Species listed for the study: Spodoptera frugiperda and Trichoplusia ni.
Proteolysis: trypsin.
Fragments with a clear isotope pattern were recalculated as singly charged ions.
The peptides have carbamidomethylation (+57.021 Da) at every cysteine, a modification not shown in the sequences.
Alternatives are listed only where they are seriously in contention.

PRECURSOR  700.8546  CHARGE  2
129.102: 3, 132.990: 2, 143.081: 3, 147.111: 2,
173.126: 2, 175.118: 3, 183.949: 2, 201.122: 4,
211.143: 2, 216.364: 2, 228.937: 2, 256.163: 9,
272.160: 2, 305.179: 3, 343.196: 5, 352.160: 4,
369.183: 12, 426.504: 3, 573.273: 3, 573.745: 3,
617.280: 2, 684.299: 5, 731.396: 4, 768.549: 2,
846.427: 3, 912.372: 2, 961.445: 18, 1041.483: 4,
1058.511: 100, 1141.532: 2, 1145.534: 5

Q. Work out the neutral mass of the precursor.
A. Taking the proton mass 1.00728 off the m/z and then multiplying by 2 gives 1399.695 Da.

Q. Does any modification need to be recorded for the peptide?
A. Yes, this peptide has deamidation on N6.

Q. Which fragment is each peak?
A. 147.11 -> y1 +K | 731.40 -> y6 | 846.43 -> y7 +D | 961.45 -> y8 +N(deam) | 1058.51 -> y9 +P | 1145.53 -> y10 +S | 573.27 -> y10^2+ | 143.08 -> b2 +AA | 256.16 -> b3 +L | 343.20 -> b4 +S | 129.10 -> y1-H2O | 1041.48 -> y9-NH3 | 173.13 -> int(LS-CO) | 201.12 -> int(LS) | 272.16 -> int(ALS)

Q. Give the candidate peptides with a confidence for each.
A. AALSPN(deam)DIQQTNK
Probability correct: 0.98

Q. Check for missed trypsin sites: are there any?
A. None were missed.